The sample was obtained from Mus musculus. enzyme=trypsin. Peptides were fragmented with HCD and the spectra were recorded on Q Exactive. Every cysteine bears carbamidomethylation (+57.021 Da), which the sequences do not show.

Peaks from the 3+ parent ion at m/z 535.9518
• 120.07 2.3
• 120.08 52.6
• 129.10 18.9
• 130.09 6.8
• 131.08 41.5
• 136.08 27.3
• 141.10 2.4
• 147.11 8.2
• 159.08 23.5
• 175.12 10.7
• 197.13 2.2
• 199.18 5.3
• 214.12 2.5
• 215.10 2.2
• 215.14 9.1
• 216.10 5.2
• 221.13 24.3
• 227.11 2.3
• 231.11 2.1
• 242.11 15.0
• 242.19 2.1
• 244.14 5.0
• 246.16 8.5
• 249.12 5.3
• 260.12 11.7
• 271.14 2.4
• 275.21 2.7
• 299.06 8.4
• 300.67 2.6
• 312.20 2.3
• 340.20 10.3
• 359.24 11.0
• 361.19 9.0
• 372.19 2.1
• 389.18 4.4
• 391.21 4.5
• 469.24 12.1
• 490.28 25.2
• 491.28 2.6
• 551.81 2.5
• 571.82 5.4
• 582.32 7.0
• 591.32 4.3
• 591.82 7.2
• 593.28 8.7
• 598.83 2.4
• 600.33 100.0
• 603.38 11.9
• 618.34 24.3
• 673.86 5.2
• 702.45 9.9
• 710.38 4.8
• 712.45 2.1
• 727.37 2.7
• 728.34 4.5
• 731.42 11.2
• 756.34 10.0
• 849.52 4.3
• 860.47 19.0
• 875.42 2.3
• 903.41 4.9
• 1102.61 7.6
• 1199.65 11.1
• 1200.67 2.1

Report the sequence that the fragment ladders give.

Precursor at m/z 535.9518 and 3+, hence neutral mass 1604.834 Da.

Reading from the C-terminal end, the y series starts at water plus a proton (19.018):
y1 175.12: +156.10 = R
y2 246.16: +71.04 = A
y3 359.24: +113.08 = L/I
y4 490.28: +131.04 = M
y5 618.34: +128.06 = Q
y6 731.42: +113.08 = L/I
y7 860.47: +129.05 = E
y? 1102.61: +242.14 = possibly E + L/I, or K + N
y? 1199.65: +97.04 = P
Spacing between the final y ion and MH+: 406.19 = a stretch of undetermined residues

b ladder as read from the N-terminus, with a proton (1.007) as the base:
b2 159.08: +158.07 = possibly A + S, or G + T
b3 260.12: +101.04 = T
b? 875.42: +615.30 = a stretch of undetermined residues

Joining the ladders at b 260.12 and y 1199.65: 147.08 = F

Result: [158.07 Da]TFP[242.14 Da]ELQMLAR, incomplete where a mass is shown. L is written for L/I.

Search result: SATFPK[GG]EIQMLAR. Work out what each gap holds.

Gap 158.07 -> SA (158.069)
Gap 242.14 -> K[GG] (242.138)
Calculated mass 1604.834 Da; observed 1604.834 Da.

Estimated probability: 99%
Assignments: y9^2+ (600.33), Imm-F (120.08), a2 (131.08), y4 (490.28), y5 (618.34), int(TF-CO) (221.13), b2 (159.08), y7 (860.47), b3-H2O (242.11), int(PK[GG]E) (469.24), b3 (260.12), y6 (731.42), y9 (1199.65), y3 (359.24), y1 (175.12), int(PK[GG]) (340.20), y2 (246.16), y8 (1102.61), y9-NH3^2+ (591.82), int(PK[GG]EI) (582.32), int(TF) (249.12), y10^2+ (673.86), int(PK[GG]EIQ) (710.38), b4-H2O (389.18), y9-H2O^2+ (591.32), y8^2+ (551.81), int(PK[GG]-CO) (312.20), b7 (875.42), int(TF-H2O) (231.11), int(K[GG]E) (372.19)